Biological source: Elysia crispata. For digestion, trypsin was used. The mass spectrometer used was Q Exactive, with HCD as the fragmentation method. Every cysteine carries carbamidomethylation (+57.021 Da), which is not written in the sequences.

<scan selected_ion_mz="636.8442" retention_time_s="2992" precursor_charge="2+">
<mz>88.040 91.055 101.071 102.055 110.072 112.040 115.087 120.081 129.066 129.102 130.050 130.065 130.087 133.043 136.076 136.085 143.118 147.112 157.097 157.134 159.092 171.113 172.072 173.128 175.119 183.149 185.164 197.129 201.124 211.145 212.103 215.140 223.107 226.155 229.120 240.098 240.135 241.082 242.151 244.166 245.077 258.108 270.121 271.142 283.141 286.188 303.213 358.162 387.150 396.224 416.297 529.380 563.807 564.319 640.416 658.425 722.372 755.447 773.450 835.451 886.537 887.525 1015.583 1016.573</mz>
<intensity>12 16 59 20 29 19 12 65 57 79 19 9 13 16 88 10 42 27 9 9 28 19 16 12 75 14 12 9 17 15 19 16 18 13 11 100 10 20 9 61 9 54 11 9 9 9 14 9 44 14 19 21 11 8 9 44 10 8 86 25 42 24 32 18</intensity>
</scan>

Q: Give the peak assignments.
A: 88.04 = imm(D) | 101.07 = imm(Q) | 102.06 = a1 | 130.05 = b1 | 175.12 = y1 | 240.10 = b2-H2O | 241.08 = b2-NH3 | 258.11 = b2 | 286.19 = y2-NH3 | 303.21 = y2 | 358.16 = internal-EID | 387.15 = b3 | 416.30 = y3 | 529.38 = y4 | 563.81 = y9-NH3++ | 640.42 = y5-H2O | 658.43 = y5 | 755.45 = y6-H2O | 773.45 = y6 | 886.54 = y7 | 1015.58 = y8

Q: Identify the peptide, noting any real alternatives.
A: (+42.01)-SQEIDEIIKR
P(correct): 0.99

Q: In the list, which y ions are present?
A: y1, y2, y3, y4, y5, y6, y7 and y8.

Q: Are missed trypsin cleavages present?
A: Number missed: 1, directly after K9.

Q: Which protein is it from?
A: Dynein light chain roadblock (RRG08_024173, A0AAE1D2Q7), residues 2 to 11.

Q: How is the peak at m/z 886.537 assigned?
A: The ion y7 gives the peak at m/z 886.537; it corresponds to the last 7 residues (IDEIIKR), charge 1+.